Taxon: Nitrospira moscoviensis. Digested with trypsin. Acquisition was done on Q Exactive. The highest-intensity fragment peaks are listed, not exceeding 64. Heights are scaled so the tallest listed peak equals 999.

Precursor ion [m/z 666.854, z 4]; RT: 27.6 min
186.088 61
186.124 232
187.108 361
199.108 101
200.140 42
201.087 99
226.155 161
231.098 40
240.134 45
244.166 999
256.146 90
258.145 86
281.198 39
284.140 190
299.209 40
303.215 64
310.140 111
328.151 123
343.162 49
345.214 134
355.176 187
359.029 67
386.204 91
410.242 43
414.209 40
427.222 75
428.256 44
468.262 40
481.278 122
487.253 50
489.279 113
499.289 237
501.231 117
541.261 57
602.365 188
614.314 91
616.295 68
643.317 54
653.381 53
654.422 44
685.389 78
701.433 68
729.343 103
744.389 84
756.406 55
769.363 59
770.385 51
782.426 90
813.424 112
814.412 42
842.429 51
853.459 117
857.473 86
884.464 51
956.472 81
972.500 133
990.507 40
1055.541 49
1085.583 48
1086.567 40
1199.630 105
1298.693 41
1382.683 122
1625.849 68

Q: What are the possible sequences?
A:
- SVAEGKLPWAPTEVNIDIKEQDPK: firm

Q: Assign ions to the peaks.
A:
187.11 → b2
226.16 → y2-H2O
240.13 → b3-H2O
244.17 → y2
258.15 → b3
299.21 → int. GKL
310.14 → int. PTE-H2O
328.15 → int. PTE
343.16 → int. EVN
355.18 → int. PWA
386.20 → int. KEQ
427.22 → int. PTEV
468.26 → int. LPWA
487.25 → y4
499.29 → int. IKEQ
501.23 → int. KEQD
541.26 → int. PTEVN
616.30 → y5
685.39 → b7
744.39 → y6
813.42 → y14++
857.47 → y7
972.50 → y8
990.51 → y17++
1085.58 → y9
1199.63 → y10
1298.69 → y11
1625.85 → y14

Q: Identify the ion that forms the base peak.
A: Identity of m/z 244.166: y2 - the last 2 residues (PK), charge 1+.